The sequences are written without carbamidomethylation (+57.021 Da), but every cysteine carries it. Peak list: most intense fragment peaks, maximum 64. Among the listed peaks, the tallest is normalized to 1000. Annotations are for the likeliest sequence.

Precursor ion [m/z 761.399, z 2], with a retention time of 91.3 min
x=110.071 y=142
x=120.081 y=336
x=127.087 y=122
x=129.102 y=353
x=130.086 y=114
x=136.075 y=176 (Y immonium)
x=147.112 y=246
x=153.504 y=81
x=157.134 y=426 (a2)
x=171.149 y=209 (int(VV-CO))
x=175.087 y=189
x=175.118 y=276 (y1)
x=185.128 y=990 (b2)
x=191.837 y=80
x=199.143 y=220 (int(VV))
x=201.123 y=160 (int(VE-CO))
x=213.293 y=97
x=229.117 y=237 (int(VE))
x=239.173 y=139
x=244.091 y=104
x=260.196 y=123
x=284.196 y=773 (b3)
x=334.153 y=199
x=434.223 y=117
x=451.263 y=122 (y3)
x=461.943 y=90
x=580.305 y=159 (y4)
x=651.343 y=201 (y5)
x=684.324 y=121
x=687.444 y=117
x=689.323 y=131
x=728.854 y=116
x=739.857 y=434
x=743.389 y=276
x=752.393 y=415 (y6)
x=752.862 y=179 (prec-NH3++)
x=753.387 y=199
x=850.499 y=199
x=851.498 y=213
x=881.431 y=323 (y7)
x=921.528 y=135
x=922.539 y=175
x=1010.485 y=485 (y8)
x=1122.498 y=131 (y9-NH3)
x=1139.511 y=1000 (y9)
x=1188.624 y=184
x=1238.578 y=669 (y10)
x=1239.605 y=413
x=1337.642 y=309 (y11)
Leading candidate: ALVVEEETAELYR, 0.90
PTMs: none | Molecular formula: C67H108N16O24 | Calculated monoisotopic mass: 1520.7722 Da | Matched intensity: 59% | Bond coverage: 10 of 12 | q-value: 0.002 | Organism: Bacillus atrophaeus | Neutral mass: 1520.783 Da | Order not fixed by the main ion series: A1-L2, L11-Y12

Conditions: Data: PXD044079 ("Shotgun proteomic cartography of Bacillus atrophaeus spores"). The sample under study is from Bacillus atrophaeus ATCC 9372. The sample: strain: ATCC 9372; material: spores; extract: SDS-PAGE single band, trypsin digest. Peptides were generated by digestion with trypsin. Which instrument? Q Exactive HF.